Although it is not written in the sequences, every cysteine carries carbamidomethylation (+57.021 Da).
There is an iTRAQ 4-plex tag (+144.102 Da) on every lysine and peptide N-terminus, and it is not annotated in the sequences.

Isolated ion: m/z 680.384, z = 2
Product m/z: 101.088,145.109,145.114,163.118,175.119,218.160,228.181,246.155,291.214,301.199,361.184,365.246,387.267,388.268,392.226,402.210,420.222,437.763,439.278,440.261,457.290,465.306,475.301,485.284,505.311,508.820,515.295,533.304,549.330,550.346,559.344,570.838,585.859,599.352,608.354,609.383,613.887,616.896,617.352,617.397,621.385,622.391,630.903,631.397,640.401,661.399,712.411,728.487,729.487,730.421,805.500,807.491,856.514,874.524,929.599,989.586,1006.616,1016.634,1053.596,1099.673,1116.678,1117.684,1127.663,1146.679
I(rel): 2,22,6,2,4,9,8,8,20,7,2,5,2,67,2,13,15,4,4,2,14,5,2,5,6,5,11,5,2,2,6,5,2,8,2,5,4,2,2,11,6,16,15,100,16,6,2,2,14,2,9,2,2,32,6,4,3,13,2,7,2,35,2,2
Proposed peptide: TSSIKS(+79.97)PK, secure, 99%
Explained intensity: 63% | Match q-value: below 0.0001 | Protein's organism: Mus musculus | Precursor neutral mass: 1358.753 Da
Interpreted peaks:
cleaved tag	145.109
a1	218.160
b1	246.155
y1	291.214
y4-H3PO4^2	365.246
y2	388.268
a3	392.226
b3-H2O	402.210
b3	420.222
b6-H3PO4^2	437.763
y3-H3PO4	457.290
y6-H3PO4^2	465.306
a4	505.311
y7-H3PO4^2	508.820
b4-H2O	515.295
b4	533.304
prec-H3PO4^2	631.397
y4-H3PO4	729.487
b5	805.500
b6-H3PO4	874.524
y6-H3PO4	929.599
y7-H3PO4	1016.634

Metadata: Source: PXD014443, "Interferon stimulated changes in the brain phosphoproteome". The sample was taken from Mus musculus. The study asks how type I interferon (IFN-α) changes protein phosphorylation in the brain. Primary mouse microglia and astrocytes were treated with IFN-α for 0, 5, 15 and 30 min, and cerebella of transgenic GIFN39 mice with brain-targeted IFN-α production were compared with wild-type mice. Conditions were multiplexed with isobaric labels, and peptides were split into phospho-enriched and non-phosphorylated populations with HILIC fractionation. Sample details: material: primary astrocytes; extract: singly phosphorylated peptides; fraction: 2. Digestion protease: trypsin. The instrument was Q Exactive.